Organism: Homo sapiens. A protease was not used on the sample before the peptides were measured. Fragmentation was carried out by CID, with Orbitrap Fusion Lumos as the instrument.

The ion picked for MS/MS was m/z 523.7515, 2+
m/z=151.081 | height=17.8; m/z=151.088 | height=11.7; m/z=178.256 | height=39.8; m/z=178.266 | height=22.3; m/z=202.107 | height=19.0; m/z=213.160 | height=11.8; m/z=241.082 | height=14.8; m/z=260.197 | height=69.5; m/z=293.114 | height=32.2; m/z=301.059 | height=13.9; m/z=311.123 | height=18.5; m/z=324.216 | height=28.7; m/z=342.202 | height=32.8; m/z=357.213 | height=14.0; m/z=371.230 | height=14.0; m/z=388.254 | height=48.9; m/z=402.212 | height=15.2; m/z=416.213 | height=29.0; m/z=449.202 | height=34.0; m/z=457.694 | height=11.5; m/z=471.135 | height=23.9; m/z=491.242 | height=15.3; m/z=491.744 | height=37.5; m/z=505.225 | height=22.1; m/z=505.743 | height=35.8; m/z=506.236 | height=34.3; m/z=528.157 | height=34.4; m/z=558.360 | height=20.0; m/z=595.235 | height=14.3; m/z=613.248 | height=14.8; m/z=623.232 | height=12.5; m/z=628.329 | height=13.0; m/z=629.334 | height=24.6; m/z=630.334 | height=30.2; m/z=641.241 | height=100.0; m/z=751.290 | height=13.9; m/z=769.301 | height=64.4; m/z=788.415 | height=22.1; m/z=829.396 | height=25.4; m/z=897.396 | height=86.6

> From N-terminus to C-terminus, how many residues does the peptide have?
Residues: 9.

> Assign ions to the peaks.
641.24 is b6-H2O, 897.40 is b8-H2O, 260.20 is y2, 769.30 is b7-H2O, 388.25 is y3, 528.16 is b5-H2O, 449.20 is b8-H2O++, 471.14 is b4-H2O, 788.42 is y7, 558.36 is y5, 241.08 is b2-H2O, 371.23 is y3-NH3

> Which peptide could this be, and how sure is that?
EEDDGLQKI [0.99]